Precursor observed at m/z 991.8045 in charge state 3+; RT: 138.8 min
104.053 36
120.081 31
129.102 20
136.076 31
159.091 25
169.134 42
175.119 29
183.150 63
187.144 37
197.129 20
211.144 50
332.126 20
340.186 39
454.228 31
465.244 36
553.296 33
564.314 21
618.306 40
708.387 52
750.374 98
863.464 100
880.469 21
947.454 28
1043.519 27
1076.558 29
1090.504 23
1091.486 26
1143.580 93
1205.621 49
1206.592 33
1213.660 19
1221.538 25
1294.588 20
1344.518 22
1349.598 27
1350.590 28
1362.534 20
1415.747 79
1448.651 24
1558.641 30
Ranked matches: {"GSNTC(cam)EVHFDNTPVPIENVLGEVGGGFK": "probable"}
Calculated monoisotopic mass: 2972.3974 Da | Explained intensity: 47% | Backbone bonds with an ion: 8 of 27 | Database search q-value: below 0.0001 | Protein match: Acyl-CoA dehydrogenase (DPMN_117821, A0A9D4GGF1) | Precursor neutral mass: 2972.392 Da | Order taken from the database: G1-T12, P13-V14, P15-I16, N18-V19, G21-E22, G24-K28
Annotation:
104.053 36 ?
120.081 31 F immonium
129.102 20 y1-H2O
136.076 31 ?
159.091 25 ?
169.134 42 ?
175.119 29 ?
183.150 63 ?
187.144 37 ?
197.129 20 ?
211.144 50 ?
332.126 20 ?
340.186 39 internal-PIE
454.228 31 internal-PIEN
465.244 36 y5
553.296 33 internal-PIENV
564.314 21 y6
618.306 40 ?
708.387 52 y14²⁺
750.374 98 y8
863.464 100 y9
880.469 21 ?
947.454 28 ?
1043.519 27 ?
1076.558 29 y11
1090.504 23 ?
1091.486 26 ?
1143.580 93 ?
1205.621 49 y12
1206.592 33 ?
1213.660 19 ?
1221.538 25 ?
1294.588 20 ?
1344.518 22 b12-H2O
1349.598 27 ?
1350.590 28 ?
1362.534 20 b12
1415.747 79 y14
1448.651 24 ?
1558.641 30 b14

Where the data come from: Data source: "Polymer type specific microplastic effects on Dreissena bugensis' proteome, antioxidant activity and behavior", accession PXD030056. Sample source (organism): Dreissena rostriformis bugensis. Enzyme: trypsin. The instrument in this experiment was Q Exactive HF-X.